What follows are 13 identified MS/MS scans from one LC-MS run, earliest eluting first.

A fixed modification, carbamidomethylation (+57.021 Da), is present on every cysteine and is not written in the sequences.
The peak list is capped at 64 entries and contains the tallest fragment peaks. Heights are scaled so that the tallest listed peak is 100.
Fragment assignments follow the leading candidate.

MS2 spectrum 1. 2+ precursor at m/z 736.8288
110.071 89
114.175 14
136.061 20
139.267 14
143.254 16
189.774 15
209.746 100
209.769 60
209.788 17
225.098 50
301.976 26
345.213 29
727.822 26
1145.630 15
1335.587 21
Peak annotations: {"Imm-H": 110.071, "b2": 225.098, "y3": 345.213, "precursor-18(2+)": 727.822, "y12": 1335.587}
Putative peptide: HSESEVSQDEPTK
Confidence: 0.90
Other contenders: none close
Bond coverage: 3 of 12
Residues whose order the peaks leave open: E3-E10, P11-K13

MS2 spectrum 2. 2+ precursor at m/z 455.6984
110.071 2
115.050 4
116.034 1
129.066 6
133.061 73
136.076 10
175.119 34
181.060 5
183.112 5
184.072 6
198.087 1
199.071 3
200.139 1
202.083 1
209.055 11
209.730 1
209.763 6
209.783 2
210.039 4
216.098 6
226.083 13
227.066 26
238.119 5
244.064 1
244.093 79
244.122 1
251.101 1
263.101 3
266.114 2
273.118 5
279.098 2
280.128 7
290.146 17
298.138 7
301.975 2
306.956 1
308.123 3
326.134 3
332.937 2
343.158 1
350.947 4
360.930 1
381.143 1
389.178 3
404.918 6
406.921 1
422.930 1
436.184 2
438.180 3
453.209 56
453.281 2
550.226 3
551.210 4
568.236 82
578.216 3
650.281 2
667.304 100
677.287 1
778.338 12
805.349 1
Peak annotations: {"Imm-Y": 136.076, "y1": 175.119, "a2": 216.098, "b2-18": 226.083, "b2-17": 227.066, "b2": 244.093, "internal DY-28": 251.101, "y2-17": 273.118, "internal DY": 279.098, "y2": 290.146, "b3-17": 326.134, "b3": 343.158, "y6-18(2+)": 389.178, "y3-17": 436.184, "y3": 453.209, "y4-18": 550.226, "y4-17": 551.210, "y4": 568.236, "y5-17": 650.281, "y5": 667.304, "y6-17": 778.338}
Putative peptide: DQVDYDR
Confidence: 0.99
Other contenders: none close
Bond coverage: 5 of 6
Residues whose order the peaks leave open: D1-Q2

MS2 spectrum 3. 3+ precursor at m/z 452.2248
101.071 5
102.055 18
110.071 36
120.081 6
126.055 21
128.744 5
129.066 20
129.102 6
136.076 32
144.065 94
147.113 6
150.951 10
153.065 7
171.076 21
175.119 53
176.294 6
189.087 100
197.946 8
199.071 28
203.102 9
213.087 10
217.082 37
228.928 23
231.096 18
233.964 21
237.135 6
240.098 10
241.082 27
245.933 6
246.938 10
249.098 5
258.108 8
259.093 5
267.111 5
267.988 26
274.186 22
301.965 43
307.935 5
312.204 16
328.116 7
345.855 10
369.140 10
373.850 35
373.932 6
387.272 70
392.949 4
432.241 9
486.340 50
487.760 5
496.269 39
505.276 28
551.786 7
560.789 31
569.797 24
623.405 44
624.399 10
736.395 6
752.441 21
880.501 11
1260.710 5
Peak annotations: {"Imm-Q": 101.071, "Imm-E": 102.055, "Imm-H": 110.071, "y1": 175.119, "a2": 189.087, "b2-18": 199.071, "internal TE-28": 203.102, "internal TE-18": 213.087, "b2": 217.082, "internal TE": 231.096, "internal HV": 237.135, "internal EQ-18": 240.098, "internal EE-18": 241.082, "internal EH-18": 249.098, "internal EQ": 258.108, "internal EE": 259.093, "internal EH": 267.111, "y2": 274.186, "y5(2+)": 312.204, "b3-18": 328.116, "y3": 387.272, "y7-17(2+)": 432.241, "y4": 486.340, "y8-18(2+)": 496.269, "y8(2+)": 505.276, "y9-18(2+)": 560.789, "y9(2+)": 569.797, "y5": 623.405, "y6": 752.441, "y7": 880.501}
Putative peptide: DTEEQEHVLVR
Confidence: 0.99
Other contenders: none close
Bond coverage: 9 of 10
Residues whose order the peaks leave open: D1-T2

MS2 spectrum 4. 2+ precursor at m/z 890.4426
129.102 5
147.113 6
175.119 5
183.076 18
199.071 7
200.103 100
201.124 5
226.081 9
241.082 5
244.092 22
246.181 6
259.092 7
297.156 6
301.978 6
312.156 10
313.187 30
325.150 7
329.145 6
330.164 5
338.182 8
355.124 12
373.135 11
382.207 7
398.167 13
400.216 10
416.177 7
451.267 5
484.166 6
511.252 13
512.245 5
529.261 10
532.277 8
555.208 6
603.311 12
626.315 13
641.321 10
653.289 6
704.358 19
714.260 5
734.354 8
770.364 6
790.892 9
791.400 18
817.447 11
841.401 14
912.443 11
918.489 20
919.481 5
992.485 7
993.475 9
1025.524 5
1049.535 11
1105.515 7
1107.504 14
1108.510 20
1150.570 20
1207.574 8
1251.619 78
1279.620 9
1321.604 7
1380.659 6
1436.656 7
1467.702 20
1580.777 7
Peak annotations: {"y1-18": 129.102, "y1": 147.113, "b2-17": 183.076, "b2": 200.103, "internal IS": 201.124, "y2": 246.181, "internal ISE-18": 312.156, "b3": 313.187, "internal ISE": 330.164, "b4-18": 382.207, "b4": 400.216, "b5-18": 511.252, "b5": 529.261, "b6": 626.315, "y5": 641.321, "y13(2+)": 734.354, "y6": 770.364, "y14(2+)": 790.892, "y7": 841.401, "y8": 912.443, "b10-17": 993.475, "y9": 1025.524, "y11": 1251.619, "y12": 1380.659, "y13": 1467.702, "y14": 1580.777}
Putative peptide: AQISEPELAAEHEEVK
Confidence: 0.99
Other contenders: none close
Bond coverage: 12 of 15
Residues whose order the peaks leave open: A1-Q2, H12-E14
Looks chimeric with: EENEETMTLTAEQQK, 2+, precursor 890.90. Ions: b2 259.092, b3 373.135, y5 603.311, y6 704.358, y8 918.489, y10 1150.570, y11 1279.620

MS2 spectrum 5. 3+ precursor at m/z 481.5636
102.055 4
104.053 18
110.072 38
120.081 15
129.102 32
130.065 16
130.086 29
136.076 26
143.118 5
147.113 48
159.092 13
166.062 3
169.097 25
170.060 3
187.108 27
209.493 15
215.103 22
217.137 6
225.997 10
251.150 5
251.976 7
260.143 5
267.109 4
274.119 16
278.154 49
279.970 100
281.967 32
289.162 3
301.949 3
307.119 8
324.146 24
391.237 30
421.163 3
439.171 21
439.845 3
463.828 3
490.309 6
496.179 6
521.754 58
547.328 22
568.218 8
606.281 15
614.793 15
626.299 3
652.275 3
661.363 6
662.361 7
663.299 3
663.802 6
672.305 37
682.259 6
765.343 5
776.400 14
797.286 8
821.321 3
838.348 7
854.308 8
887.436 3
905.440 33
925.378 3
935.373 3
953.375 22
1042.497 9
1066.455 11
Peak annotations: {"Imm-E": 102.055, "Imm-M": 104.053, "Imm-H": 110.072, "y1-18": 129.102, "y1-17": 130.086, "y1": 147.113, "Imm-W": 159.092, "a2": 187.108, "b2": 215.103, "y2-18": 260.143, "internal HE": 267.109, "y2": 278.154, "internal WH": 324.146, "y3": 391.237, "internal DWH": 439.171, "y4": 490.309, "internal HEND": 496.179, "y9(2+)": 521.754, "y5": 547.328, "internal DWHE": 568.218, "y10-17(2+)": 606.281, "y10(2+)": 614.793, "y11-18(2+)": 663.299, "y11(2+)": 672.305, "y7": 776.400, "y8-18": 887.436, "y8": 905.440, "a8": 925.378, "b8-18": 935.373, "b8": 953.375, "y9": 1042.497}
Putative peptide: VDWHENDGVLMK
Confidence: 0.99
Other contenders: none close
Bond coverage: 10 of 11
Residues whose order the peaks leave open: N6-D7

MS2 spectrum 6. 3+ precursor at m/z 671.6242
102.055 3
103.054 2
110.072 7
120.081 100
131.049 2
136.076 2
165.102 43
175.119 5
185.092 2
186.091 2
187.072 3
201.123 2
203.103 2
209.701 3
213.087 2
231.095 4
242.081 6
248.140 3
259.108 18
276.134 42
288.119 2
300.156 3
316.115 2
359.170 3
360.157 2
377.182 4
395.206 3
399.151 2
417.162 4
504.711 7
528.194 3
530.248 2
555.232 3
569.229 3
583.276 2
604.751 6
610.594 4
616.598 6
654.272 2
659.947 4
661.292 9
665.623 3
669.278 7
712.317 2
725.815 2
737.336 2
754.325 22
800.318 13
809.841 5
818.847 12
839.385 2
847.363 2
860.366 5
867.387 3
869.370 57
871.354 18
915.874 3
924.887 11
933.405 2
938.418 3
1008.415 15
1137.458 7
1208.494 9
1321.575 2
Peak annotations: {"Imm-E": 102.055, "Imm-H": 110.072, "Imm-F": 120.081, "Imm-Y": 136.076, "y1": 175.119, "internal EG": 187.072, "a2": 248.140, "b2-17": 259.108, "b2": 276.134, "internal TEG": 288.119, "internal GEL": 300.156, "internal EGE": 316.115, "b3-18": 359.170, "b3-17": 360.157, "b3": 377.182, "y3": 395.206, "internal TEGE": 417.162, "y8(2+)": 504.711, "y4": 555.232, "y9(2+)": 569.229, "y10(2+)": 604.751, "y11(2+)": 661.292, "precursor-18(3+)": 665.623, "y5": 669.278, "y12(2+)": 725.815, "y13(2+)": 754.325, "y6": 800.318, "b14(2+)": 809.841, "y14(2+)": 818.847, "y15-18(2+)": 860.366, "y15(2+)": 869.370, "y7": 871.354, "y16-17(2+)": 924.887, "y16(2+)": 933.405, "y8": 1008.415, "y9": 1137.458, "y10": 1208.494, "y11": 1321.575}
Putative peptide: FQTEGELAEHAMNCGYR
Confidence: 0.99
Other contenders: none close
Bond coverage: 15 of 16
Residues whose order the peaks leave open: G15-Y16

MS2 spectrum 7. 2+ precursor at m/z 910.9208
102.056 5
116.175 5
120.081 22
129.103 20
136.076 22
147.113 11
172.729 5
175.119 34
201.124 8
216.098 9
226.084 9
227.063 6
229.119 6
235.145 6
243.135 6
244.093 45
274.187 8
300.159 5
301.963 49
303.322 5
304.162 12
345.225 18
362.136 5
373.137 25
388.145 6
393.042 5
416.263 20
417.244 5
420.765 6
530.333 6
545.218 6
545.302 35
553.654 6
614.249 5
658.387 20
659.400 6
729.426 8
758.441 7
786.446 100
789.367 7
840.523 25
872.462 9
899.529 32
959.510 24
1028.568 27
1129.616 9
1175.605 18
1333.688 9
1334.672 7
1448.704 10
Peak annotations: {"Imm-E": 102.056, "y1": 175.119, "a2": 216.098, "b2-18": 226.084, "b2-17": 227.063, "internal EI": 243.135, "b2": 244.093, "y2": 274.187, "y3": 345.225, "b3": 373.137, "y4": 416.263, "y5": 545.302, "y6": 658.387, "y7": 729.426, "y8": 786.446, "y15(2+)": 789.367, "y9": 899.529, "y10": 1028.568, "y11": 1175.605, "y13": 1333.688, "y14": 1448.704}
Putative peptide: NEEDGTM[Oxidation]EIGAIEAAVR
Confidence: 0.99
Other contenders: none close
Bond coverage: 14 of 16
Residues whose order the peaks leave open: N1-E2, G5-T6

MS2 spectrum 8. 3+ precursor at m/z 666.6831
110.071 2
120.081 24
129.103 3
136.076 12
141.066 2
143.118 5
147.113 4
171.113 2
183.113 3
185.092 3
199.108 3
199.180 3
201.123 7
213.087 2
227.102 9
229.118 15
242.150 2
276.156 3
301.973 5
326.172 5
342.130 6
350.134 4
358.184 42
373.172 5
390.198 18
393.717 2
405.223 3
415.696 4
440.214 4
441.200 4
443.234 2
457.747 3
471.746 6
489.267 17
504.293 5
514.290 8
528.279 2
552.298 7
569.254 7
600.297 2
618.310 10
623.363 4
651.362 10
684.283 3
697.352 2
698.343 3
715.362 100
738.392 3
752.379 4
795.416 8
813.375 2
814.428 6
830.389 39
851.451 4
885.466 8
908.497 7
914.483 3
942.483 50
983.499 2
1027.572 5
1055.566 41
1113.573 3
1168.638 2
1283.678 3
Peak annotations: {"Imm-H": 110.071, "Imm-F": 120.081, "y1-18": 129.103, "Imm-Y": 136.076, "internal GL-28": 143.118, "y1": 147.113, "internal GL": 171.113, "internal DP-28": 185.092, "internal PE-28": 199.108, "internal ID-28": 201.123, "internal DP": 213.087, "internal PE": 227.102, "internal ID": 229.118, "internal AGI": 242.150, "y2": 276.156, "internal IDP": 326.172, "internal DPE": 342.130, "y6(2+)": 358.184, "y3-17": 373.172, "y3": 390.198, "internal PGLH": 405.223, "y7(2+)": 415.696, "internal PEVN": 440.214, "internal DPEV": 441.200, "b8(2+)": 443.234, "b9(2+)": 471.746, "y4": 489.267, "internal PGLHV": 504.293, "b5": 552.298, "internal PEVNE": 569.254, "y5-18": 600.297, "y5": 618.310, "a6": 623.363, "b6": 651.362, "y6-18": 697.352, "y6": 715.362, "b7": 814.428, "y7": 830.389, "b8": 885.466, "a9": 914.483, "b9": 942.483, "a10": 1027.572, "b10": 1055.566, "y10": 1113.573, "b12": 1283.678}
Putative peptide: FPGLHVYAGIIDPEVNEK
Confidence: 0.99
Other contenders: none close
Bond coverage: 13 of 17
Residues whose order the peaks leave open: F1-H5

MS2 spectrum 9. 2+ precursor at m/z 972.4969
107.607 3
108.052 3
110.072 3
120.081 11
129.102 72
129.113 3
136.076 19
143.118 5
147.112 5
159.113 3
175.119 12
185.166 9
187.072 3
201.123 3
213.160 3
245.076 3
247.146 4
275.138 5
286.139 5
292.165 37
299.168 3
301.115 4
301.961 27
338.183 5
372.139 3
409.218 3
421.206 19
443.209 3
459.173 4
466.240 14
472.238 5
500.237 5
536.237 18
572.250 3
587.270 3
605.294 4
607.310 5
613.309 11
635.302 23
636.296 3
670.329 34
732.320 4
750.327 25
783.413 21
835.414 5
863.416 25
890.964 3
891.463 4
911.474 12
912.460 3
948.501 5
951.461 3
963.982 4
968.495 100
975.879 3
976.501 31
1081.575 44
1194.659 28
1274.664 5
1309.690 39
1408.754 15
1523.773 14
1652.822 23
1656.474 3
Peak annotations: {"Imm-F": 120.081, "Imm-R": 129.113, "Imm-Y": 136.076, "y1": 175.119, "internal ED": 245.076, "b2-17": 275.138, "b2": 292.165, "internal IGQ": 299.168, "y2": 338.183, "y3": 409.218, "b3": 421.206, "internal DVDL": 443.209, "internal EDVD": 459.173, "y4": 466.240, "internal KEDV": 472.238, "b4": 536.237, "a5": 607.310, "y5": 613.309, "b5": 635.302, "y6": 670.329, "b6-18": 732.320, "b6": 750.327, "y7": 783.413, "a7": 835.414, "b7": 863.416, "y16(2+)": 890.964, "y16(2+) M+1": 891.463, "y8": 911.474, "a8": 948.501, "y9-17": 951.461, "precursor-17(2+)": 963.982, "y9": 968.495, "b8": 976.501, "y10": 1081.575, "y11": 1194.659, "b11": 1274.664, "y12": 1309.690, "y13": 1408.754, "y14": 1523.773, "y15": 1652.822}
Putative peptide: YKEDVDLIGQLGFGAYR
Confidence: 0.99
Other contenders: none close
Bond coverage: 16 of 16
Residues whose order the peaks leave open: none

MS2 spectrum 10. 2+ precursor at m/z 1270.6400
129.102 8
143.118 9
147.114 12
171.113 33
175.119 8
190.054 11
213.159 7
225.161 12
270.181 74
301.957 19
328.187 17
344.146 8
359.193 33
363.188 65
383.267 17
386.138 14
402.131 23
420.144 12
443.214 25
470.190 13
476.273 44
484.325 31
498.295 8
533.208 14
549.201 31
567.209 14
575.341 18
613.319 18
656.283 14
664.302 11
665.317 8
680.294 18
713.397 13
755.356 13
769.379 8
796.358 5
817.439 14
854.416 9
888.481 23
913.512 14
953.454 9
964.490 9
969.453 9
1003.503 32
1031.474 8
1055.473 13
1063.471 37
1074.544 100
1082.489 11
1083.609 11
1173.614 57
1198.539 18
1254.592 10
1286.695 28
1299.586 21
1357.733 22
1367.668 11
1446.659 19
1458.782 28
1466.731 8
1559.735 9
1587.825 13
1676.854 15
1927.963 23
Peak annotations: {"y1-18": 129.102, "a2": 143.118, "y1": 147.114, "b2": 171.113, "internal VL": 213.159, "b3": 270.181, "internal VLD": 328.187, "internal LDD": 344.146, "y3": 363.188, "b4": 383.267, "internal VLDD": 443.214, "internal PNEE": 470.190, "y4": 476.273, "b5": 498.295, "y5": 575.341, "b6": 613.319, "y7": 817.439, "y8": 888.481, "b9": 953.454, "y18(2+)": 964.490, "y9": 1003.503, "y10": 1074.544, "b10": 1082.489, "y11": 1173.614, "b12": 1254.592, "y12": 1286.695, "y13": 1357.733, "b13": 1367.668, "y14": 1458.782, "b14": 1466.731, "y15": 1587.825, "y18": 1927.963}
Putative peptide: AVVLDDPNEETALVADANQVISEK
Confidence: 0.99
Other contenders: none close
Bond coverage: 18 of 23
Residues whose order the peaks leave open: A1-V2, P7-E9, N18-Q19, S22-E23

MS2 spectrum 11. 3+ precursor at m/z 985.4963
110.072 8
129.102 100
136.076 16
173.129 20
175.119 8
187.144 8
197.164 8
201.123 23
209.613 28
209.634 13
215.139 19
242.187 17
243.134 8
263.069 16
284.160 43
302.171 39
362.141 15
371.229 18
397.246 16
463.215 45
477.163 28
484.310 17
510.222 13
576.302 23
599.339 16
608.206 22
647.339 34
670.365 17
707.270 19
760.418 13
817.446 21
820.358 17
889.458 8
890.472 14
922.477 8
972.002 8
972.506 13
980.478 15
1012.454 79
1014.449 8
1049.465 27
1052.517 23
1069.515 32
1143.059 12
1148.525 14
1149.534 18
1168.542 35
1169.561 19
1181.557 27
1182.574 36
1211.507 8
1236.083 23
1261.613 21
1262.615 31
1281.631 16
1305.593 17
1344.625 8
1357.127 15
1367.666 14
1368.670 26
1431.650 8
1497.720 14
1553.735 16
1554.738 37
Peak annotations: {"Imm-H": 110.072, "Imm-Y": 136.076, "y1": 175.119, "b2": 242.187, "b3": 371.229, "b4": 484.310, "b5": 599.339, "b6": 670.365, "b7": 817.446, "b16(2+)": 922.477, "b17(2+)": 972.002, "b17(2+) M+1": 972.506, "y8": 1012.454, "y18(2+)": 1069.515, "y19(2+)": 1143.059, "y10": 1168.542, "y20-18(2+)": 1169.561, "y21(2+)": 1236.083, "y11": 1305.593, "y23(2+)": 1357.127}
Putative peptide: KIEIDAFPTLMLYNHGVPMEYYGPR
Confidence: 0.90
Other contenders: none close
Bond coverage: 11 of 24
Residues whose order the peaks leave open: K1-I2, P8-N14, P18-P24

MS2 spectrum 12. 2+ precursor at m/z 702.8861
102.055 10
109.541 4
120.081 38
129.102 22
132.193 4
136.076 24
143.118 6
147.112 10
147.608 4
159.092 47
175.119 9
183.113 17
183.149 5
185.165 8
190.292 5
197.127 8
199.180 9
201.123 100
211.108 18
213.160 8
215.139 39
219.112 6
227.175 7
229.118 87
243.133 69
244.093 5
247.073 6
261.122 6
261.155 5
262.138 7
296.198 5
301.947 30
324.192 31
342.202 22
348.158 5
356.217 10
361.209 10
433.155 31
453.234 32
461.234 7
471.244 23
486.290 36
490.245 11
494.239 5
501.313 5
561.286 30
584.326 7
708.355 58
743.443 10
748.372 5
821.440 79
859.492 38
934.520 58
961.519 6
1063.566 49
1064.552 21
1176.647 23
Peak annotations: {"a1": 102.055, "Imm-F": 120.081, "y1-18": 129.102, "y1": 147.112, "internal VI-28": 185.165, "internal II-28": 199.180, "a2": 201.123, "b2-18": 211.108, "internal VI": 213.160, "internal IE-28": 215.139, "internal FA": 219.112, "internal II": 227.175, "b2": 229.118, "internal IE": 243.133, "y2": 262.138, "b3-18": 324.192, "b3": 342.202, "internal IEI": 356.217, "y3": 361.209, "b4-18": 453.234, "b4": 471.244, "y4": 490.245, "y5": 561.286, "b5": 584.326, "y6": 708.355, "y7": 821.440, "y8": 934.520, "y9": 1063.566, "y10": 1176.647}
Putative peptide: EVIEIIFAEVDK
Confidence: 0.99
Other contenders: none close
Bond coverage: 10 of 11
Residues whose order the peaks leave open: E1-V2

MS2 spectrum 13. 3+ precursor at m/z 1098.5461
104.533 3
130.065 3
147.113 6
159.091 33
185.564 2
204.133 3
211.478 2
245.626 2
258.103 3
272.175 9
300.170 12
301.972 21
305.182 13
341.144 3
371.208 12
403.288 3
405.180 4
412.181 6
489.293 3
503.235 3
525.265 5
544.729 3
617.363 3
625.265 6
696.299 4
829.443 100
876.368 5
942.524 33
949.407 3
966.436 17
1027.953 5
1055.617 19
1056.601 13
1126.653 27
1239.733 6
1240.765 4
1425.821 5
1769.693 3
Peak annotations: {"y1": 147.113, "Imm-W": 159.091, "y2": 204.133, "internal WL-28": 272.175, "internal WL": 300.170, "y3": 305.182, "internal PDQ": 341.144, "internal WLA": 371.208, "b4": 405.180, "internal PDQA": 412.181, "internal PDQAI": 525.265, "y6": 617.363, "b6": 625.265, "b7": 696.299, "y8": 829.443, "y9": 942.524, "b10-17": 949.407, "b10": 966.436, "y10": 1055.617, "y11": 1126.653, "y12": 1239.733, "y13": 1425.821}
Putative peptide: TAMTGYAGNVSAEDGADTGVWLALLPDQAITGK
Confidence: 0.90
Other contenders: none close
Bond coverage: 14 of 32
Residues whose order the peaks leave open: T1-T4, G5-Y6, G8-V10, S11-V20, P26-D27, Q28-I30

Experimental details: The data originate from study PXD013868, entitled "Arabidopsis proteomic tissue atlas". Taxonomy: Arabidopsis thaliana. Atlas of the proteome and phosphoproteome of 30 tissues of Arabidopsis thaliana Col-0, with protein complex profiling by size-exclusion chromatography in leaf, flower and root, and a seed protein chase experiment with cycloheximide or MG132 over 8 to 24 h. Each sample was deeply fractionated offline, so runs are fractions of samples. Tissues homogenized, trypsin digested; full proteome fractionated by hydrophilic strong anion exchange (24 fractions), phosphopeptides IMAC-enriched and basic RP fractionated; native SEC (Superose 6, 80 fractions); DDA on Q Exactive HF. Sample conditions: strain: Columbia-0; genotype: wild type. Proteolytic enzyme: trypsin. Instrument and fragmentation method: Q Exactive HF, HCD.